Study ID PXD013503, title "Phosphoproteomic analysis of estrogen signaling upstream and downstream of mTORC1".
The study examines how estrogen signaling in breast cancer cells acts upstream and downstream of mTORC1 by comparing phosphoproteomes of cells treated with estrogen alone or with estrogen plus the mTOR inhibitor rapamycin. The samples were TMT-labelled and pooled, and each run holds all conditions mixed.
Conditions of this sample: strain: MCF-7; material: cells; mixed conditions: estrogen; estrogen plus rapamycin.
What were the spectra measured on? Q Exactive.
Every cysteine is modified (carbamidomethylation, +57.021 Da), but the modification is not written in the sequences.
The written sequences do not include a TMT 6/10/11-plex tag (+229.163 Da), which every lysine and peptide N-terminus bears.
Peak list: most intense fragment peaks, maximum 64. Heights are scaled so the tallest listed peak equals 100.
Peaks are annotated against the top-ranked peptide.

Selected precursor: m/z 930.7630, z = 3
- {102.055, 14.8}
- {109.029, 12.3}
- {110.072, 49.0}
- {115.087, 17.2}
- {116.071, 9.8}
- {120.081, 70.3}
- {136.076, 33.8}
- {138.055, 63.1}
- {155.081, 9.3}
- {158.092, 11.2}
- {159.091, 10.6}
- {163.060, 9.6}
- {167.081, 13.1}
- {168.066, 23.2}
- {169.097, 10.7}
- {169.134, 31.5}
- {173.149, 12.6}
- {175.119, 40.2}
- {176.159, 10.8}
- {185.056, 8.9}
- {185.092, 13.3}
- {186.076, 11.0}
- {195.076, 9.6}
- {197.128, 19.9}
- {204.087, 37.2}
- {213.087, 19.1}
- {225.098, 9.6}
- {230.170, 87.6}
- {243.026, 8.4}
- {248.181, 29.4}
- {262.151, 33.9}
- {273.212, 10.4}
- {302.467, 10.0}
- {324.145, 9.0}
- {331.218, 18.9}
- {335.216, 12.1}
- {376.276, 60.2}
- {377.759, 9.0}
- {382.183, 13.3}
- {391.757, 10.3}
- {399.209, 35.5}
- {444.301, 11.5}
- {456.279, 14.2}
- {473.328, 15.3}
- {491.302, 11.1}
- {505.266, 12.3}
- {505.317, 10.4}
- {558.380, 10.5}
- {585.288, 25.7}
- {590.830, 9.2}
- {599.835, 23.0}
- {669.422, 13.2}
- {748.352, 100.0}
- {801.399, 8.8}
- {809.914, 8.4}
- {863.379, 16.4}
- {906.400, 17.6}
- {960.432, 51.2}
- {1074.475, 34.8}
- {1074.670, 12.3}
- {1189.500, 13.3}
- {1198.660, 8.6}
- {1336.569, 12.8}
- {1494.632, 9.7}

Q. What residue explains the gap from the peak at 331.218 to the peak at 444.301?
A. The spacing of 113.083 matches leucine or isoleucine (L/I), whose residue mass is 113.084.

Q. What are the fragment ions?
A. immonium E at 102.055; immonium H at 110.072; immonium F at 120.081; immonium Y at 136.076; y1-NH3 at 158.092; immonium W at 159.091; y1 at 175.119; internal PD-CO at 185.092; internal PD at 213.087; internal HS at 225.098; whole tag at 230.170; y2 at 262.151; internal WH at 324.145; b1 at 331.218; b4-H3PO4^2+ at 335.216; y3-NH3 at 382.183; b5-H3PO4^2+ at 391.757; y3 at 399.209; b2 at 444.301; b6-H3PO4^2+ at 456.279; b6^2+ at 505.266; y4 at 585.288; b9-H3PO4^2+ at 599.835; b4-H3PO4 at 669.422; y5 at 748.352; b12^2+ at 801.399; b13-H3PO4^2+ at 809.914; y6 at 863.379; y7 at 960.432; y8 at 1074.475; y9 at 1189.500; b9-H3PO4 at 1198.660; y10 at 1336.569; y12 at 1494.632

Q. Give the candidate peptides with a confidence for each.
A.
1) TLRS[+79.9663]LEATDSAFDNPDYWHSR, probability 99%

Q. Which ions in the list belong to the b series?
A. b1, b2, b6 and b12.

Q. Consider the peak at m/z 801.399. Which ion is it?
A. m/z: 801.399 | Ion: b12^2+ | Description: the first 12 residues (TLRSLEATDSAF), charge 2+

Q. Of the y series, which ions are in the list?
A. y1, y2, y3, y4, y5, y6, y7, y8, y9, y10 and y12.

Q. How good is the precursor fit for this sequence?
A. Compared with the calculated m/z (930.7623), the error amounts to +0.8 ppm.